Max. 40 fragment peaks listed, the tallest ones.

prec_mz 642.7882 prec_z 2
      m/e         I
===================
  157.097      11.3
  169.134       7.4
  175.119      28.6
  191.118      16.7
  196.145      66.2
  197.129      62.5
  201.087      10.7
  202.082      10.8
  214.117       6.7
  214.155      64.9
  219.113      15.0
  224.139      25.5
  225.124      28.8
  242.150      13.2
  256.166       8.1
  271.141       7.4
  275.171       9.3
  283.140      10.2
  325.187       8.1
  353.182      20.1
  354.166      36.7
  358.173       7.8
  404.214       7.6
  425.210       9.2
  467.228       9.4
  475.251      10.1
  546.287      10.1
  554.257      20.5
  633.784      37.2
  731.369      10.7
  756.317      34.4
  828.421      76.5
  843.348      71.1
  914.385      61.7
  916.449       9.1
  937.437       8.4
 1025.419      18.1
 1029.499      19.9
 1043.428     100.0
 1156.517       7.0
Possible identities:
1) QIEASDSSYER, 0.99
Mods: none
Chemical formula: C52H81N15O23
Monoisotopic mass: 1283.5630 Da
Bond coverage: 8 of 10
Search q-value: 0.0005
Precursor neutral mass: 1283.562 Da
Ion assignments:
175.12,y1
201.09,int. EA
214.16,a2
224.14,b2-H2O
225.12,b2-NH3
242.15,b2
353.18,b3-H2O
354.17,b3-NH3
467.23,y3
554.26,y4
633.78,p-H2O++
756.32,y6
843.35,y7
914.39,y8
1025.42,y9-H2O
1043.43,y9
1156.52,y10

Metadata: Proteolysis was carried out with trypsin. The data come from Q Exactive.